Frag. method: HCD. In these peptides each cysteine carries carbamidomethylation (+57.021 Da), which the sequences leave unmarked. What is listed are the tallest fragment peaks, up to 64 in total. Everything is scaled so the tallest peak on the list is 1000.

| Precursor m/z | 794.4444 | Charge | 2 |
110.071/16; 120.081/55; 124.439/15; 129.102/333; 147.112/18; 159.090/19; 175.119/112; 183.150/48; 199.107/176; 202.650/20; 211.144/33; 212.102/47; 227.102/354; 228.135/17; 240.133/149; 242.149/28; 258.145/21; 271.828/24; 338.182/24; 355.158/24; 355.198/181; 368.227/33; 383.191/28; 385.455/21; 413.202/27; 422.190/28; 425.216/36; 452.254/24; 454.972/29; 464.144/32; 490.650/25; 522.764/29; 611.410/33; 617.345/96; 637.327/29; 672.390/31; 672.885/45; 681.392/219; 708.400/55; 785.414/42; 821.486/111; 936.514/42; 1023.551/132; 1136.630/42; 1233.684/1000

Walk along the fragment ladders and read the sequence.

At charge 2+, a precursor m/z of 794.4444 gives a neutral mass of 1586.874 Da.

y ladder as read from the C-terminus, with water plus a proton (19.018) as the base:
y1 175.119: +156.101 = R
y2 338.182: +163.063 = Y
y3 425.216: +87.034 = S
y ion 708.400: +283.184 = residues not identified by this step
y ion 821.486: +113.086 = L/I
y ion 936.514: +115.028 = D
y ion 1023.551: +87.037 = S
y ion 1136.630: +113.079 = L/I
y ion 1233.684: +97.054 = P
Difference between MH+ and the last y ion: 354.20 = residues not identified by this step

Reading the b ions from the N-terminus, with a proton (1.007) as the start:
b2 227.102: +226.095 = a gap that could be E + P
b3 355.198: +128.096 = K
b4 452.254: +97.056 = P

Together the steps give <gap 226.095>KPLSDL<gap 283.184>SYR, with each open stretch written as its mass. Any L could be I.

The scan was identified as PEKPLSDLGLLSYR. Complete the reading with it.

PE weighs 226.095, for the gap of 226.095.
GLL weighs 283.190, for the gap of 283.184.
Peptide mass: 1586.867 Da (calculated).

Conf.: very high
Peak assignments:
175.119	y1
183.150	internal PL-CO
199.107	a2
211.144	internal PL
227.102	b2
240.133	internal EK-H2O
258.145	internal EK
338.182	y2
355.198	b3
413.202	internal PLSD
425.216	y3
452.254	b4
617.345	y11^2
672.390	y12-H2O^2
672.885	y12-NH3^2
681.392	y12^2
708.400	y6
821.486	y7
936.514	y8
1023.551	y9
1136.630	y10
1233.684	y11